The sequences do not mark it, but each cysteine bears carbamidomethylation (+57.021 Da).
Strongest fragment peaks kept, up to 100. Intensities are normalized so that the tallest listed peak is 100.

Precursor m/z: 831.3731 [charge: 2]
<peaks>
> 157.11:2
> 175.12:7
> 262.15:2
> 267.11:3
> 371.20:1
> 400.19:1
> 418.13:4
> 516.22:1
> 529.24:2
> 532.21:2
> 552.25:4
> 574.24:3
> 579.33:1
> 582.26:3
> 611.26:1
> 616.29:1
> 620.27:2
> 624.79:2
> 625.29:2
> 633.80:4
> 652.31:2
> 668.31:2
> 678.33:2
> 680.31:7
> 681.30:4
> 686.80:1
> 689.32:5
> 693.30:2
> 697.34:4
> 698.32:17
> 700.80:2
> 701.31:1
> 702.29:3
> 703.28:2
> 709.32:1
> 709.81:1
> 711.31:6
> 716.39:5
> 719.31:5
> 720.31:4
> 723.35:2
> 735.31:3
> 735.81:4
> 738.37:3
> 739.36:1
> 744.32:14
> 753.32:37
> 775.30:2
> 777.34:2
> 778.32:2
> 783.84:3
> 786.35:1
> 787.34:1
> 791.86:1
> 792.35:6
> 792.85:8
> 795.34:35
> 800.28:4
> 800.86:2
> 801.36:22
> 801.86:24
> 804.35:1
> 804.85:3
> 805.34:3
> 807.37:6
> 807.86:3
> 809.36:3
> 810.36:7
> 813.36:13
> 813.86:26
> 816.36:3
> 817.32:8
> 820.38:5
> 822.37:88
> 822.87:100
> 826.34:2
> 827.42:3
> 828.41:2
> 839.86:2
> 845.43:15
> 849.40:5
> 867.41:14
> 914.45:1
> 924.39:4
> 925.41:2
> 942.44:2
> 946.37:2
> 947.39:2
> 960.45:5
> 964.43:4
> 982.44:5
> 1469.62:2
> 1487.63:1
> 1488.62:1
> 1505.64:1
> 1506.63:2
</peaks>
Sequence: HEERQDEHGFISR plus a sodium ion in place of a proton (+21.982 Da), site not determined, good
Species: Homo sapiens
Peak annotations: 175.12: y1 | 262.15: y2 | 579.33: y5 | 716.39: y6 | 845.43: y7 | 960.45: y8 | 698.32: y11++ | 267.11: b2 | 418.13: b3 | 574.24: b4 | 702.29: b5 | 817.32: b6 | 946.37: b7 | 700.80: b11++ | 1487.63: b12 | 744.32: b12++ | 157.11: y1-H2O | 827.42: y7-H2O | 942.44: y8-H2O | 689.32: y11-H2O++ | 1469.62: b12-H2O | 735.31: b12-H2O++ | 735.81: b12-NH3++ | 822.37: prec-H2O++ | 822.87: prec-NH3++ | 400.19: int. RQD | 529.24: int. RQDE

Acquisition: The biological material was derived from Homo sapiens. Sample conditions: material: lens fiber cells; extract: urea-soluble fraction. Digested with trypsin. The instrument was Q Exactive, and the fragmentation method was HCD.